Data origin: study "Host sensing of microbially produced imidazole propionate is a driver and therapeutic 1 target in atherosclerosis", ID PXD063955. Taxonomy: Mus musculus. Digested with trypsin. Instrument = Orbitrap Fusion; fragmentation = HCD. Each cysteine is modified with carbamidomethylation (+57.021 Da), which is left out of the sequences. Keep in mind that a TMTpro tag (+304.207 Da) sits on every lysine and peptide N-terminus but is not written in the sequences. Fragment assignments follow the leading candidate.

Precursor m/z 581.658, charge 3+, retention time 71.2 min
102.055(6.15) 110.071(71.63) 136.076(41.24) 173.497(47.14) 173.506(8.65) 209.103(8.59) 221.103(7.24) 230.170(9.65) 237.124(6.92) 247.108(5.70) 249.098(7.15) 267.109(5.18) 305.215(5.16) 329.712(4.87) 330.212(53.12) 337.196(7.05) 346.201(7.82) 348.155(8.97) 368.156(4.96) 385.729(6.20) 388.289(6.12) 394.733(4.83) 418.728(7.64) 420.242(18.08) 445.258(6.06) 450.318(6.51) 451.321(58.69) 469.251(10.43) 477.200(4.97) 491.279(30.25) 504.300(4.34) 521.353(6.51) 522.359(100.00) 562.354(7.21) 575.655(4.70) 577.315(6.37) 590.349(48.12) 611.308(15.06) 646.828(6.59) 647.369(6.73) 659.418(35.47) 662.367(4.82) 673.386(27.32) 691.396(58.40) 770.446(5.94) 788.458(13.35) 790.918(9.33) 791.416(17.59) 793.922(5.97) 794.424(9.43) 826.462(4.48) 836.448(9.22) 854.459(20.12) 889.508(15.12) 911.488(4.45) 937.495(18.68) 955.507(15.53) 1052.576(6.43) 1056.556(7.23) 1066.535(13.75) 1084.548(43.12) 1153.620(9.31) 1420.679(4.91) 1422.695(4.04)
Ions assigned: 102.055 = imm E, 110.071 = imm H, 136.076 = imm Y, 209.103 = int. HA, 249.098 = int. EH-H2O, 267.109 = int. EH, 305.215 = whole tag, 330.212 = y3++, 368.156 = int. TEH, 385.729 = y4-H2O++, 394.733 = y4++, 420.242 = b1, 445.258 = y5++, 451.321 = y1, 491.279 = b2, 522.359 = y2, 562.354 = a3, 575.655 = p-H2O+++, 577.315 = y7++, 590.349 = b3, 611.308 = b8++, 646.828 = b9++, 659.418 = y3, 662.367 = y9++, 673.386 = b4-H2O, 691.396 = b4, 770.446 = y4-H2O, 788.458 = y4, 826.462 = a5, 836.448 = b5-H2O, 854.459 = b5, 889.508 = y5, 937.495 = b6-H2O, 955.507 = b6, 1052.576 = y6, 1056.556 = a7, 1066.535 = b7-H2O, 1084.548 = b7, 1153.620 = y7
Shortlist: {"DAVTYTEHAK": "99%"}
Molecular formula: C65[13C]14H125N15[15N]4O24; Monoisotopic mass: 1741.9496 Da; Bond coverage: 9 of 9; Observed mass: 1741.952 Da